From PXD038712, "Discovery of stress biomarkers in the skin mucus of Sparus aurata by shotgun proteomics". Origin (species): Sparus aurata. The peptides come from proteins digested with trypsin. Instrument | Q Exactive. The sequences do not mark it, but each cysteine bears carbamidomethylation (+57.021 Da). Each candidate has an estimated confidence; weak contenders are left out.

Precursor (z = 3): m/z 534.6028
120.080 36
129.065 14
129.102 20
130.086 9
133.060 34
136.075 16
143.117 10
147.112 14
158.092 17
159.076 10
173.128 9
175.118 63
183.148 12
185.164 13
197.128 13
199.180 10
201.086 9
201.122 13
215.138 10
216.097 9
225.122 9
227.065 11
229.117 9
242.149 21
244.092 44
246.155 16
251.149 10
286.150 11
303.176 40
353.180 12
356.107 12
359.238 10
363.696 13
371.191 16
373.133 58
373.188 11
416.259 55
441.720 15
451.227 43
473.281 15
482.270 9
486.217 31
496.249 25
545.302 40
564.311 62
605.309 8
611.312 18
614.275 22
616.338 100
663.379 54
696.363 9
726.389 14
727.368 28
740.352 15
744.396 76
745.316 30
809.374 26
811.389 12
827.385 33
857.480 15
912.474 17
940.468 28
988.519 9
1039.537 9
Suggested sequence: DQEIQMLQAELGAR
Certainty: 99%
Mods: none
Monoisotopic mass: 1600.7879 Da
Mass error: -0.8 ppm
Matched intensity: 55%
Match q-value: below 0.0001
Source protein: Kinectin 1 (KTN1, A0A671USX8)
Position in protein: 866-879
Measured neutral mass: 1600.787 Da
Order taken from the database: D1-Q2
Assignments:
mz,ion
129.065,internal-GA
158.092,y1-NH3
175.118,y1
201.086,internal-AE
216.097,a2
227.065,b2-NH3
242.149,internal-IQ
244.092,b2
246.155,y2
286.150,y3-NH3
303.176,y3
353.180,internal-QEI-H2O
356.107,b3-NH3
363.696,y7-H2O²⁺
371.191,internal-QEI
373.133,b3
373.188,internal-IQM
416.259,y4
486.217,b4
545.302,y5
614.275,b5
616.338,y6
726.389,y7-H2O
727.368,y7-NH3
744.396,y7
745.316,b6
857.480,y8
988.519,y9
Probable co-eluting peptide: DRPIEESLVLFER, 3+, precursor 534.95. Ions: y3 451.227, b4 482.270, y4 564.311, b5 611.312, y5 663.379, b6 740.352, b7 827.385, b8 940.468, b9 1039.537